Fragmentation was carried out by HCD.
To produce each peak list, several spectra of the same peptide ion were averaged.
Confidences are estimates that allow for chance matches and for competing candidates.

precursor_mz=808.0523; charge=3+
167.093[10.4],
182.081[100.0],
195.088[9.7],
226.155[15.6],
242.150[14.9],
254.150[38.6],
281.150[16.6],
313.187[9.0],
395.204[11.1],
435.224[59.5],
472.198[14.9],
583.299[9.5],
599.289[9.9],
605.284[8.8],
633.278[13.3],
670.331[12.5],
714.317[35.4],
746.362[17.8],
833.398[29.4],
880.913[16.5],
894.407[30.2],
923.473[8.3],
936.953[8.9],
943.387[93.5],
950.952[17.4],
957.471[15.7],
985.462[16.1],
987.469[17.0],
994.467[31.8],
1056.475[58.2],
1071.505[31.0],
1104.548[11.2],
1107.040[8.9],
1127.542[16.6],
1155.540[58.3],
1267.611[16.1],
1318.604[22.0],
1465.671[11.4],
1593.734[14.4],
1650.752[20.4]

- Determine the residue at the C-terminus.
  Tyrosine (Y)

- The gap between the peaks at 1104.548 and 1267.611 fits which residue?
  Measured gap 163.063 versus residue mass 163.063: a match to tyrosine (Y).

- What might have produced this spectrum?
  ARNEQDGGDLVYFQGHISPGVY - almost certain, 99%

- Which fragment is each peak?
  167.093 -> internal GH-CO, 182.081 -> y1, 195.088 -> internal GH, 254.150 -> internal PGV, 281.150 -> y2, 395.204 -> internal GHIS, 435.224 -> y4, 472.198 -> b9²⁺, 599.289 -> b5, 714.317 -> b6, 894.407 -> b16²⁺, 943.387 -> b9, 950.952 -> b17²⁺, 957.471 -> y9, 985.462 -> b18-H2O²⁺, 994.467 -> b18²⁺, 1056.475 -> b10, 1071.505 -> b20²⁺, 1104.548 -> y10, 1127.542 -> a11, 1155.540 -> b11, 1267.611 -> y11, 1318.604 -> b12, 1465.671 -> b13, 1593.734 -> b14, 1650.752 -> b15

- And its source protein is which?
  Pyruvate dehydrogenase E1 component (aceE, P0AFG8), residues 128 to 149.

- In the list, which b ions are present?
  b5, b6, b9, b10, b11, b12, b13, b14, b15, b16, b17, b18 and b20.

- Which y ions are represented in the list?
  y1, y2, y4, y9, y10 and y11.